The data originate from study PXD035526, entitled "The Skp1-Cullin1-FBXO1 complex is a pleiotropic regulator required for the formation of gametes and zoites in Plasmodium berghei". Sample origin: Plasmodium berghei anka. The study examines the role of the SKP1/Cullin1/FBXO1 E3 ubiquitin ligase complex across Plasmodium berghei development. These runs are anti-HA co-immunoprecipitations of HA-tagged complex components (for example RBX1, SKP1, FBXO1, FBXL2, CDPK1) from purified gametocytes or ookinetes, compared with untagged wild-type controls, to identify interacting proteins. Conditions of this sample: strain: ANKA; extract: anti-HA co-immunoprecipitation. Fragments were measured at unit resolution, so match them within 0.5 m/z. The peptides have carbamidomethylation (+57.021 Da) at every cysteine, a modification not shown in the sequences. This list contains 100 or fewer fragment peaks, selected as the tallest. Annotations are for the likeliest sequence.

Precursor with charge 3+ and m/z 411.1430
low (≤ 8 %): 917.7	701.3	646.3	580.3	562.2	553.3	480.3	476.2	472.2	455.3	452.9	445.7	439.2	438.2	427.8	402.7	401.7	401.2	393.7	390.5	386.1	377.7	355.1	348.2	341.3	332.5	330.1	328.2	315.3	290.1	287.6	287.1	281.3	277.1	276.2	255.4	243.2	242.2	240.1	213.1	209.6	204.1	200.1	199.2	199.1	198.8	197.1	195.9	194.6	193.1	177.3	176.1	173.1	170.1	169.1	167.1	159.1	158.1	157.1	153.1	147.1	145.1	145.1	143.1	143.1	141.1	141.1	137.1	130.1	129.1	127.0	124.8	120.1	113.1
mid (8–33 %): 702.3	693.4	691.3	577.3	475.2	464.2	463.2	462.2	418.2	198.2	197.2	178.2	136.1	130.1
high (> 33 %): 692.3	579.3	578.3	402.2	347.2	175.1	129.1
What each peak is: y1 +K 147.1; y4 +NNS 462.2; y5 +D 577.3; y6 +N(+0.98) 692.3; y1-H2O 129.1; y7-H2O^2 402.2; y6+i 693.4
Proposed peptide: NS(+79.97)EEN(+0.98)DNNSK - 0.45; or N(+0.98)S(+79.97)EENDNNSK - 0.30; or NS(+79.97)EENDN(+0.98)NSK - 0.20